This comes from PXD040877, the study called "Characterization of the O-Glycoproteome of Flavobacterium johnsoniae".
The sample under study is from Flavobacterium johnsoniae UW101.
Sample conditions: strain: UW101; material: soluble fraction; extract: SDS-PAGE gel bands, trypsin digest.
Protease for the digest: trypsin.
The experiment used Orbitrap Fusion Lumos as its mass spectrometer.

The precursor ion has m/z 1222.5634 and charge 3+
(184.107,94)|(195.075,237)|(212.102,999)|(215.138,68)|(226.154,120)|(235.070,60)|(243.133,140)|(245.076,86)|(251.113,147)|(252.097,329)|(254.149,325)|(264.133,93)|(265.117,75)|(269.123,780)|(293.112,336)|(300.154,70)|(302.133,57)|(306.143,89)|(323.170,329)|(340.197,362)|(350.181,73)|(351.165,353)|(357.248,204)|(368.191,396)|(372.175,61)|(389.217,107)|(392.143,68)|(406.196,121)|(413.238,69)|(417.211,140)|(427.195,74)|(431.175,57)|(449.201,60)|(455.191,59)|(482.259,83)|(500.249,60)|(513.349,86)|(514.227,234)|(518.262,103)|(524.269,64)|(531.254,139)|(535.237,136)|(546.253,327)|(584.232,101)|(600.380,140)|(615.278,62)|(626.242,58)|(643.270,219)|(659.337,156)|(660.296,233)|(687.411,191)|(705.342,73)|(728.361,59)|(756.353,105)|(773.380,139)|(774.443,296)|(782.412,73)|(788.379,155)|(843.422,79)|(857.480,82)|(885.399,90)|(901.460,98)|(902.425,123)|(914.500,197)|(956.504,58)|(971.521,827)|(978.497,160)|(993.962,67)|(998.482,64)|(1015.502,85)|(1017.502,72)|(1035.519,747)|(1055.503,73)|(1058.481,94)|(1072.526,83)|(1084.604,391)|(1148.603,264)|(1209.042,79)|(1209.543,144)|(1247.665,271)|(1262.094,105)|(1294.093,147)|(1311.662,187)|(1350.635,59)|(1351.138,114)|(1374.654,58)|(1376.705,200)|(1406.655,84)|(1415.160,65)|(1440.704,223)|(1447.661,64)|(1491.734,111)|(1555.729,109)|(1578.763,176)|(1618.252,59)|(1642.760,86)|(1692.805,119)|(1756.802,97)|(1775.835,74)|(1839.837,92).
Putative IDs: {"NPGVYEIELGLSVDEFM(+15.99)NSDEYLGGM(+15.99)SSSRPLK": 0.99}
Molecular formula: C158H245N39O57S2
Precursor mass error: -6.3 ppm
Bonds covered: 22 of 32
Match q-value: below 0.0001
Organism: Flavobacterium johnsoniae
Fragment assignments: 184.107 [a(2)] | 195.075 [b(2)-NH3] | 212.102 [b(2)] | 215.138 [int EI-CO] | 243.133 [int EI] | 245.076 [int DE] | 251.113 [b(3)-H2O] | 252.097 [b(3)-NH3] | 254.149 [int PGV] | 265.117 [int YE-CO] | 269.123 [b(3)] | 293.112 [int YE] | 300.154 [int ELG] | 302.133 [int SVD] | 340.197 [a(4)] | 350.181 [b(4)-H2O] | 351.165 [b(4)-NH3] | 357.248 [y(3)] | 368.191 [b(4)] | 372.175 [int EIE] | 392.143 [int DEF] | 406.196 [int YEI] | 413.238 [int IELG] | 417.211 [int PGVY] | 431.175 [int SVDE] | 449.201 [int GVYE] | 513.349 [y(4)] | 514.227 [b(5)-NH3] | 518.262 [y(10)++] | 531.254 [b(5)] | 535.237 [int YEIE] | 546.253 [int PGVYE] | 600.380 [y(5)] | 643.270 [b(6)-NH3] | 659.337 [int PGVYEI] | 660.296 [b(6)] | 687.411 [y(6)] | 756.353 [b(7)-NH3] | 773.380 [b(7)] | 774.443 [y(7)] | 857.480 [y(8)-CH4SO] | 885.399 [b(8)-NH3] | 902.425 [b(8)] | 914.500 [y(9)-CH4SO] | 971.521 [y(10)-CH4SO] | 978.497 [y(9)] | 998.482 [b(9)-NH3] | 1015.502 [b(9)] | 1017.502 [y(10)-H2O] | 1035.519 [y(10)] | 1055.503 [b(10)-NH3] | 1072.526 [b(10)] | 1084.604 [y(11)-CH4SO] | 1148.603 [y(11)] | 1247.665 [y(12)-CH4SO] | 1311.662 [y(12)] | 1376.705 [y(13)-CH4SO] | 1440.704 [y(13)] | 1491.734 [y(14)-CH4SO] | 1555.729 [y(14)] | 1578.763 [y(15)-CH4SO] | 1642.760 [y(15)] | 1692.805 [y(16)-CH4SO] | 1756.802 [y(16)] | 1839.837 [y(17)-CH4SO]